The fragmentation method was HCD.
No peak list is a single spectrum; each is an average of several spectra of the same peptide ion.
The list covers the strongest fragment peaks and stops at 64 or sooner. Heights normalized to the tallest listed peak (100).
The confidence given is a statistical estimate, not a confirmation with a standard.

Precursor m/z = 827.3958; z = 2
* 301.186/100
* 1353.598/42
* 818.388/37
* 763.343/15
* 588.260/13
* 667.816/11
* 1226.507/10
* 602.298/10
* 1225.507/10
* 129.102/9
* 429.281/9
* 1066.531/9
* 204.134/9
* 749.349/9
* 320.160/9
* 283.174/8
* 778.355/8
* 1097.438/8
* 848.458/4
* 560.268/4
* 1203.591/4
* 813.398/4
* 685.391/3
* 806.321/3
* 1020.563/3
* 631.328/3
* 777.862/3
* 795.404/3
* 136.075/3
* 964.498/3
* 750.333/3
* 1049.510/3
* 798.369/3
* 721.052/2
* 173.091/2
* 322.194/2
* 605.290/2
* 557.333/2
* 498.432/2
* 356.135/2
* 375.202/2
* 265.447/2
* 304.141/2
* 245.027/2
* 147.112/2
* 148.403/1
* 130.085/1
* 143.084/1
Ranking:
#1 VGYMH[+15.9949]W[+15.9949]YQQKPGK (0.90)
PTMs: oxidation on H5 and oxidation on W6
Formula: C76H108N20O20S
Calculated mass: 1652.7769 Da
Explained intensity: 77%
Bonds covered: 11 of 12
Order not fixed by the main ion series: H5-W6
Assigned peaks: 129.102 is a2 | 130.085 is y1-NH3 | 136.075 is imm(Y) | 147.112 is y1 | 204.134 is y2 | 283.174 is y3-H2O | 301.186 is y3 | 320.160 is b3 | 356.135 is H[+15.9949]W[+15.9949] internal | 429.281 is y4 | 557.333 is y5 | 602.298 is y9^2 | 667.816 is y10^2 | 685.391 is y6 | 749.349 is y11^2 | 777.862 is y12^2 | 806.321 is b6 | 818.388 is p-H2O^2 | 848.458 is y7 | 1097.438 is b8 | 1203.591 is y9 | 1225.507 is b9 | 1226.507 is b9 M+1 | 1353.598 is b10